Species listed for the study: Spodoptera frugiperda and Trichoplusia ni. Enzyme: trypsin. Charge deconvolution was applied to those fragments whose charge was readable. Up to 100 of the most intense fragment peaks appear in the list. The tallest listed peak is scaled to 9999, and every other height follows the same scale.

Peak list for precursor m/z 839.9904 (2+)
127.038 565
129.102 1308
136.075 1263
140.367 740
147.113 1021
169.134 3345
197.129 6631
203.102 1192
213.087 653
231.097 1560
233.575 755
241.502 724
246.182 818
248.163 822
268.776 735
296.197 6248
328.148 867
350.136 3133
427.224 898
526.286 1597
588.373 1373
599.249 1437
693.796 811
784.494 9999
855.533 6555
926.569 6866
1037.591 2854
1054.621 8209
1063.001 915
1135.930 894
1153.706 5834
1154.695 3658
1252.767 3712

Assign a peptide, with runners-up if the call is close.
TEPVVVQAAPVAGTIVK (99%)

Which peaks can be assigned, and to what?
{"129.102": "y1-H2O", "147.113": "y1", "169.134": "int PV-CO", "197.129": "int PV", "203.102": "a2", "213.087": "b2-H2O", "231.097": "b2", "246.182": "y2", "296.197": "int PVV", "328.148": "b3", "427.224": "b4", "526.286": "b5", "588.373": "y6", "784.494": "y8", "855.533": "y9", "926.569": "y10", "1037.591": "y11-NH3", "1054.621": "y11", "1153.706": "y12", "1252.767": "y13"}

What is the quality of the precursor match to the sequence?
The m/z calculates to 839.9905, so the error is -0.2 ppm.

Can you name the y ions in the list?
y1, y2, y6, y8, y9, y10, y11, y12 and y13.

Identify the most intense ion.
What appears at m/z 784.494 is y8, namely the last 8 residues (PVAGTIVK), charge 1+.